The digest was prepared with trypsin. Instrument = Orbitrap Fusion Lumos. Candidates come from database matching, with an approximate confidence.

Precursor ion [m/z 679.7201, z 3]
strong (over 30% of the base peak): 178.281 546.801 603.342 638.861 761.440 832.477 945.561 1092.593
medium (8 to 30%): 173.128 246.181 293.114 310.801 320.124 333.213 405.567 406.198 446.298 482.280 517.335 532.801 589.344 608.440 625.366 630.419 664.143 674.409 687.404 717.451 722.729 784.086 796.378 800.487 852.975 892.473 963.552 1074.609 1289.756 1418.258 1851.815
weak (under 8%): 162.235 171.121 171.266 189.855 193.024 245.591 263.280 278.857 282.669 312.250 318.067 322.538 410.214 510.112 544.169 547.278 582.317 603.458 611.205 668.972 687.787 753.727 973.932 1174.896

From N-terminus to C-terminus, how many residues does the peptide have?
It has 18 residues.

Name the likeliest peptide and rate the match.
KKTELSIYELASDILSVK (very high)

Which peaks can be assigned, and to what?
y2 246.181, y3 333.213, y4 446.298, y6 674.409, y7 761.440, y8 832.477, y9 945.561, y10 1074.609, b6 687.404, b7 800.487, b8 963.552, b8++ 482.280, b9 1092.593, b9++ 546.801, b10++ 603.342, b11++ 638.861, b15++ 852.975, internal-YE 293.114, internal-IYE 406.198

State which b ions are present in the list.
b6, b7, b8, b9, b10, b11 and b15.

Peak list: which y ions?
y2, y3, y4, y6, y7, y8, y9 and y10.